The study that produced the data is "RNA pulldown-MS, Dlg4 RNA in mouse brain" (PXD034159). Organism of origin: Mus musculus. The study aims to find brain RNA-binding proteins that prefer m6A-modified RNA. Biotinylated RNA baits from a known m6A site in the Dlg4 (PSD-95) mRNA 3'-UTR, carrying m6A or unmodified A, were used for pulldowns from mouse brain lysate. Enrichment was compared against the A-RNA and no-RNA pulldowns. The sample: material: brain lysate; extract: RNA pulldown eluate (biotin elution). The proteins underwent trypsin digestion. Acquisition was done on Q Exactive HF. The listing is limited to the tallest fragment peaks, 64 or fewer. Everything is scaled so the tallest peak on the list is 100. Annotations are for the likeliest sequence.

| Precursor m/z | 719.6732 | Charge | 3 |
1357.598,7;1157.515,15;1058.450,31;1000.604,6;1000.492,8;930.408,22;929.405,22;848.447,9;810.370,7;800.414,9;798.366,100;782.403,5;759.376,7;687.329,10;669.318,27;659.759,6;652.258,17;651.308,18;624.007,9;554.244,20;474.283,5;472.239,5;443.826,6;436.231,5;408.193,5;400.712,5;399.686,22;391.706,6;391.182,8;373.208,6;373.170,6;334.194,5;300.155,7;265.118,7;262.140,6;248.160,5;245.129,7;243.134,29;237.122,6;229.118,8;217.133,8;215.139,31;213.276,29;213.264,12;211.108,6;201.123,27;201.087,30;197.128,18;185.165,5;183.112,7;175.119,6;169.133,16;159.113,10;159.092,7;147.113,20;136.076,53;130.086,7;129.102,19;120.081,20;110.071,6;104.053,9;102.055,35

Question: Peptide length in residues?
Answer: Number of residues: 20.

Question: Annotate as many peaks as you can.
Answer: y(1) +K at 147.113 | y(2) +D at 262.140 | y(3) +E at 391.182 | y(4) +Y at 554.244 | y(6) +PF at 798.366 | y(6)^2+ at 399.686 | y(7) +M at 929.405 | y(8) +E at 1058.450 | y(9) +V at 1157.515 | y(11) +AE at 1357.598 | b(2) +LE at 243.134 | b(3) +G at 300.155 | b(8) at 687.329 | b(9) +I at 800.414 | b(11) +AE at 1000.492 | y(1)-H2O at 129.102 | y(1)-NH3 at 130.086 | y(3)-H2O at 373.170 | b(8)-H2O at 669.318 | b(9)-H2O at 782.403 | a(2) at 215.139 | int. AE at 201.087 | int. EV-CO at 201.123 | int. EV-H2O at 211.108 | int. PF-CO at 217.133 | int. EV at 229.118 | int. PF at 245.129 | int. SATI at 373.208 | int. PFY at 408.193 | int. PFYED at 652.258 | immonium E at 102.055 | immonium M at 104.053 | immonium F at 120.081 | immonium Y at 136.076 | y(7) iso1 at 930.408

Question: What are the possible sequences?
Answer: LEGAGSATIAEVEMPFYEDK (99%)